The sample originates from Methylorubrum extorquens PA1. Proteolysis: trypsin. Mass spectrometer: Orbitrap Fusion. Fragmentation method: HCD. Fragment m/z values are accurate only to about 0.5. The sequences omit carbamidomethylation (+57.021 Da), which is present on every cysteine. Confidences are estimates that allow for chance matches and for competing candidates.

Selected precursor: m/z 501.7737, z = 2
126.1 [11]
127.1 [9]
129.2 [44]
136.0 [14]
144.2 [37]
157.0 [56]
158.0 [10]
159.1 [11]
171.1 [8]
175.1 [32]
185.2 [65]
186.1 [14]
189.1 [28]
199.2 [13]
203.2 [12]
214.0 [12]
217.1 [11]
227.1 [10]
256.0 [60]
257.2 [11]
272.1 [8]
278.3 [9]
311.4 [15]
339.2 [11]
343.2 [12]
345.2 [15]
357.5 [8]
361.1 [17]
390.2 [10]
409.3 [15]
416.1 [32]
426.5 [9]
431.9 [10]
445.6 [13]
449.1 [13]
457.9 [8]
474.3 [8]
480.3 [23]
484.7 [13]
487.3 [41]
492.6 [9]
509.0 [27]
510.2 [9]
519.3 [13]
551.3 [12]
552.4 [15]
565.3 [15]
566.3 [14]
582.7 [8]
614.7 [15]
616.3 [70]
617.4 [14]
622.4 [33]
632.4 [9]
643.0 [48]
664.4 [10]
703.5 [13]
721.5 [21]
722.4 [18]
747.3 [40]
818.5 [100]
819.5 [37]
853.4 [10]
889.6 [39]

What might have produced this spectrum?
{"IAAMEAAGIR": "99%"}

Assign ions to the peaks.
- y(8), 818.5
- y(6), 616.3
- b(2), 185.2
- b(3), 256.0
- a(2) or y(1)-H2O, 157.0
- y(5), 487.3
- y(7), 747.3
- y(9), 889.6
- y(8) isotope, 819.5
- y(1), 175.1
- y(4), 416.1
- y(3), 345.2
- y(6) isotope, 617.4
- p-H2O++, 492.6

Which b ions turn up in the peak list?
b2 and b3.